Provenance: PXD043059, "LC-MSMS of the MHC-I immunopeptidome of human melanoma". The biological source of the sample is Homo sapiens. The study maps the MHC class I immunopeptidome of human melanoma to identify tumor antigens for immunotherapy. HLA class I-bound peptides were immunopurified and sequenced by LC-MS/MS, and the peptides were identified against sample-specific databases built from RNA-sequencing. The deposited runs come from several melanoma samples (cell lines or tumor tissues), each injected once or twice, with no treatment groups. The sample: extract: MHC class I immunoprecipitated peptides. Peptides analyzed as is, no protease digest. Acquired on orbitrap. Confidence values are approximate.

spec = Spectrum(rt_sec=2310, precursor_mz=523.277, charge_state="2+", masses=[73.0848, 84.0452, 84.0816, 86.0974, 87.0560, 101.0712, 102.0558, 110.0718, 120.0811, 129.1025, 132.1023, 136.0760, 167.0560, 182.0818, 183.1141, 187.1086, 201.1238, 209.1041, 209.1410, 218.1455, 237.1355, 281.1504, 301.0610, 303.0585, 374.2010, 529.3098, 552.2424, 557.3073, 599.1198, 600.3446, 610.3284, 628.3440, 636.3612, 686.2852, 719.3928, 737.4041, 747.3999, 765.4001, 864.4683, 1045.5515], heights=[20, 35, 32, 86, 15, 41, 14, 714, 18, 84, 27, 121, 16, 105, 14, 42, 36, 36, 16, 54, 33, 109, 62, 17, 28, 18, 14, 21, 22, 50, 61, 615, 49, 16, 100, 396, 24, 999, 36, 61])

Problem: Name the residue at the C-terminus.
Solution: Tyrosine, Y.

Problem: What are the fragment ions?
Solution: 182.0818 y1; 281.1504 y2; 557.3073 b5; 628.3440 b6; 765.4001 b7; 864.4683 b8; 610.3284 b6-H2O; 747.3999 b7-H2O; 374.2010 b7-H2O^2; 102.0558 a1; 529.3098 a5; 600.3446 a6; 737.4041 a7; 1045.5515 precursor; 209.1041 int(AH); 209.1410 int(HV-CO); 237.1355 int(HV); 84.0452 imm E-H2O; 86.0974 imm L/I; 110.0718 imm H; 136.0760 imm Y

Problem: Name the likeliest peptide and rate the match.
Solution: ETRGIAHVY 0.98

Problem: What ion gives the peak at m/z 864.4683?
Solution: The peak at m/z 864.4683 is assigned to b8, which represents the first 8 residues (ETRGIAHV), charge 1+.

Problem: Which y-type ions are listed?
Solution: y1 and y2.